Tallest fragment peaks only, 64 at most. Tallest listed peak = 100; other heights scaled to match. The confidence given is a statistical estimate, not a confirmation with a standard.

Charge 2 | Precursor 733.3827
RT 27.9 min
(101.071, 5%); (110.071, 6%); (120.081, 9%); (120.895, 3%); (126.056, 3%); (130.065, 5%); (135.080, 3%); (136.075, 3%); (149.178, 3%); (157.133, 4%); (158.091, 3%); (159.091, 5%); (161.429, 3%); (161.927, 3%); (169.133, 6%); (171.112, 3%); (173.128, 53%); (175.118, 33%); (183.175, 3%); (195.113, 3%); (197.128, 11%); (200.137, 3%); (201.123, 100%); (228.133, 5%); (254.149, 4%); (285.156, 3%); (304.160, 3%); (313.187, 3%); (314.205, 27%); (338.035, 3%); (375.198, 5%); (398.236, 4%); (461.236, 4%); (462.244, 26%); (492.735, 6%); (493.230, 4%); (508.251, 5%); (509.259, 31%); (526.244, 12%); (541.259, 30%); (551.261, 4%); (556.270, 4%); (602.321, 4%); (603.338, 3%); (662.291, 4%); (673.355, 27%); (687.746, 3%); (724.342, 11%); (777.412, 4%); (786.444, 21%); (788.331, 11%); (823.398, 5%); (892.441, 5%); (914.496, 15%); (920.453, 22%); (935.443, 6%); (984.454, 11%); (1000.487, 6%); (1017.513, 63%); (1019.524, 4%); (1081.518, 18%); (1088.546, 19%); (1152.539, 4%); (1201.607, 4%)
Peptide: TVIAPPVFDFGM[Oxidation]R (near certain)
Modifications: oxidation on M12
Theoretical neutral mass: 1464.7435 Da
Error: +5.0 ppm
Cleavages seen: 7 of 12
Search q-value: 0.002
Neutral mass: 1464.751 Da
Order taken from the database: T1-V2, P6-V7, F8-D9, F10-M12
Fragment annotation: immonium F (120.081), y(1)-NH3 (158.091), int(PV-CO) (169.133), a(2) (173.128), y(1) (175.118), int(PP) (195.113), int(PV) (197.128), b(2) (201.123), b(3) (314.205), y(4)-CH4SO (462.244), y(8) 2+ (492.735), y(9)-CH4SO 2+ (509.259), y(4) (526.244), y(9) 2+ (541.259), int(PPVFD) (556.270), y(6)-CH4SO (724.342), y(6) (788.331), y(8)-CH4SO (920.453), y(8) (984.454), y(9)-CH4SO (1017.513), y(9) (1081.518), y(10)-CH4SO (1088.546), y(10) (1152.539)

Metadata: The proteins had been digested by trypsin. Fragmentation by HCD.